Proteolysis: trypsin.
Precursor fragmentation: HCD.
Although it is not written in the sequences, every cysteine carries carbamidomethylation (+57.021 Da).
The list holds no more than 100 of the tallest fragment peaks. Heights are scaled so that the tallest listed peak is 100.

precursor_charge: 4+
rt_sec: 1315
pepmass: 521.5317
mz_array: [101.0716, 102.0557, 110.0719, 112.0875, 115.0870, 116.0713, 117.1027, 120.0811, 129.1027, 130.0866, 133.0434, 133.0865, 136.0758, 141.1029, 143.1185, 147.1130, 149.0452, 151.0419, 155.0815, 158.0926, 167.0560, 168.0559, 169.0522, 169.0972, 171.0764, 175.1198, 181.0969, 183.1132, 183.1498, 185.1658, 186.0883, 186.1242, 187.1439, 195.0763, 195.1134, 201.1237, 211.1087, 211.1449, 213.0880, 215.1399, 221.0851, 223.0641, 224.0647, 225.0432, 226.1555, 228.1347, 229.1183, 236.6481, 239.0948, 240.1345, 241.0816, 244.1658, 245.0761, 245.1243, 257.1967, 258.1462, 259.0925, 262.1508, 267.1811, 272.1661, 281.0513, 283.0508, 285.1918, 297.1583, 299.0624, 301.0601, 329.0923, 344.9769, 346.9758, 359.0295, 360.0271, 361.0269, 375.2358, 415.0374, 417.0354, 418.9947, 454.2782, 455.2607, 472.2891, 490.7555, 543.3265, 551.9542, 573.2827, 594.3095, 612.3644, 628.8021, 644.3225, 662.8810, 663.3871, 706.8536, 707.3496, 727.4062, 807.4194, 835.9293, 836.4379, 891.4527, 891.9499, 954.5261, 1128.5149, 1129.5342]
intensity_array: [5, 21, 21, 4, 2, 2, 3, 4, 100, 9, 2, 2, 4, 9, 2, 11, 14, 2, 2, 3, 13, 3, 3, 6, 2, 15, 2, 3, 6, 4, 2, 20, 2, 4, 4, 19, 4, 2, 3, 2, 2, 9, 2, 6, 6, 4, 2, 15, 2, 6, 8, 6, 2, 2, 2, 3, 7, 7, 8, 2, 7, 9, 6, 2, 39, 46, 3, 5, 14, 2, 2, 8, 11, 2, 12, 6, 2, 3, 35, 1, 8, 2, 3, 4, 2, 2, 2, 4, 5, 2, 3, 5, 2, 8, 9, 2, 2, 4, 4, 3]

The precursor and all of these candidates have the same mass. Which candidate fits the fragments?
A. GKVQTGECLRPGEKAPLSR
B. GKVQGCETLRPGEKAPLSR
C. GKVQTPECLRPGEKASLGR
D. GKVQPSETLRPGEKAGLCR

(B)
Compare the matched b and y ions: 13 for A, 16 for B, 4 for C and 4 for D.

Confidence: very strong, 99%
Marked peaks: {"175.1198": "y1", "262.1508": "y2", "375.2358": "y3", "472.2891": "y4", "236.6481": "y4²⁺", "543.3265": "y5", "272.1661": "y5²⁺", "954.5261": "y9", "612.3644": "y11²⁺", "662.8810": "y12²⁺", "727.4062": "y13²⁺", "807.4194": "y14²⁺", "835.9293": "y15²⁺", "186.1242": "b2", "285.1918": "b3", "706.8536": "b13²⁺", "158.0926": "y1-NH3", "245.1243": "y2-NH3", "454.2782": "y4-H2O", "455.2607": "y4-NH3", "228.1347": "y4-NH3²⁺", "891.4527": "y16-NH3²⁺", "169.0972": "b2-NH3", "267.1811": "b3-H2O", "257.1967": "a3", "101.0716": "immonium Q", "102.0557": "immonium E", "112.0875": "immonium R-NH3", "133.0434": "immonium C(cam)", "663.3871": "y12²⁺ M+1", "836.4379": "y15²⁺ M+1", "891.9499": "y16-NH3²⁺ M+1"}